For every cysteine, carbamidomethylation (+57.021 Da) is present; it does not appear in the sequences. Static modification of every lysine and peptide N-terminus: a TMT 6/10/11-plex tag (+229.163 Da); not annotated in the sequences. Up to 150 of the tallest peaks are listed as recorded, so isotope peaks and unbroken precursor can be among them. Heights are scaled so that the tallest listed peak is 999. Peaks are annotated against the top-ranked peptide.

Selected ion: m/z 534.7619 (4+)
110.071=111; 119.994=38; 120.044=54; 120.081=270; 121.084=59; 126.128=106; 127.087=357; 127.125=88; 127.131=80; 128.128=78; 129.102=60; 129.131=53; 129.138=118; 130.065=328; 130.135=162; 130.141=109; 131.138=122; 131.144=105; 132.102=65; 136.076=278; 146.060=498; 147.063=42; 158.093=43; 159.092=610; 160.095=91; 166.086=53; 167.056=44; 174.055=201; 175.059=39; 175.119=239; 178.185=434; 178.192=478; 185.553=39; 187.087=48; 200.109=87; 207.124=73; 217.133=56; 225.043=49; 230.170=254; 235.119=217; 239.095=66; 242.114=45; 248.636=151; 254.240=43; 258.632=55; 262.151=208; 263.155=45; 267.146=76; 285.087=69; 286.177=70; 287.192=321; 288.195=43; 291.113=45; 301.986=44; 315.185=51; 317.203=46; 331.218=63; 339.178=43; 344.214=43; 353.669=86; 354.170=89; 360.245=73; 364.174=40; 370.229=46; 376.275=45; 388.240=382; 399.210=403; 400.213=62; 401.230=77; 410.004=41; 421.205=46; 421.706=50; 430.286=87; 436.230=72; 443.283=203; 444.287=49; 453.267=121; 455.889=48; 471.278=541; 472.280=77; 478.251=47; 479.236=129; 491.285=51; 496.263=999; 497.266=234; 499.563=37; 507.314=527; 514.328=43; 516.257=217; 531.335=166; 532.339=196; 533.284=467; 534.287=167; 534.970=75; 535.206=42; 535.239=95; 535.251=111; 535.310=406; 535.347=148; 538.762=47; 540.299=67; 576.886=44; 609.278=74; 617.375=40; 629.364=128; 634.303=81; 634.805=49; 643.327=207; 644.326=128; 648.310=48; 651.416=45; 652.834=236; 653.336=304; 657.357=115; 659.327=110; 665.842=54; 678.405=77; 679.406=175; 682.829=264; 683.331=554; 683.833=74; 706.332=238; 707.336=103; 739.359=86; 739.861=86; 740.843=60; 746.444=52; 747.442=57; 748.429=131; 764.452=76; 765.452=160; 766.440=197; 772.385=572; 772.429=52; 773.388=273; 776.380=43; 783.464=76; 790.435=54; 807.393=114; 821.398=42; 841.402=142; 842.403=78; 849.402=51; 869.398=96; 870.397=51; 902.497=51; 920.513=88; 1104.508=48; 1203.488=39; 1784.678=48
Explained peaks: {"175.119": "y1", "262.151": "y2", "399.210": "y3", "200.109": "y3++", "496.263": "y4", "248.636": "y4++", "659.327": "y5", "849.402": "y6", "634.303": "y9++", "682.829": "y10++", "287.192": "b1", "471.278": "b3", "657.357": "b4", "772.385": "b5", "739.359": "b10++", "158.093": "y1-NH3", "478.251": "y4-H2O", "479.236": "y4-NH3", "453.267": "b3-H2O", "443.283": "a3", "629.364": "a4", "401.230": "int PFR", "516.257": "int DPFR", "609.278": "int FRDW[Trp->Kynurenin]", "706.332": "int PFRDW[Trp->Kynurenin]", "869.398": "int PFRDW[Trp->Kynurenin]Y", "110.071": "H immonium", "120.081": "F immonium", "136.076": "Y immonium", "159.092": "W immonium", "230.170": "whole tag", "126.128": "reporter", "127.125": "reporter", "127.131": "reporter", "128.128": "reporter", "129.131": "reporter", "129.138": "reporter", "130.135": "reporter", "130.141": "reporter", "131.138": "reporter", "131.144": "reporter", "121.084": "F immonium iso1", "160.095": "W immonium iso1", "263.155": "y2 iso1", "288.195": "b1 iso1", "400.213": "y3 iso1", "444.287": "a3 iso1", "472.280": "b3 iso1", "497.266": "y4 iso1", "634.805": "y9++ iso1", "707.336": "int PFRDW[Trp->Kynurenin] iso1", "739.861": "b10++ iso1", "773.388": "b5 iso1", "870.397": "int PFRDW[Trp->Kynurenin]Y iso1"}
Putative IDs:
#1 GPSWDPFRDW[Trp->Kynurenin]YPHSR, probable
Calculated mass: 2135.0176 Da | Precursor mass error: +0.4 ppm | Intensity explained: 45% | Taxon: Homo sapiens | Precursor neutral mass: 2135.018 Da | Residues the ladder does not order: P2-S3, F7-D9

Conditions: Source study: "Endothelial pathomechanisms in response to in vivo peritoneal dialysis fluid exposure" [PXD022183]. Sample origin: Homo sapiens. Proteolytic enzyme: trypsin. Acquisition details: instrument Q Exactive, fragmentation HCD.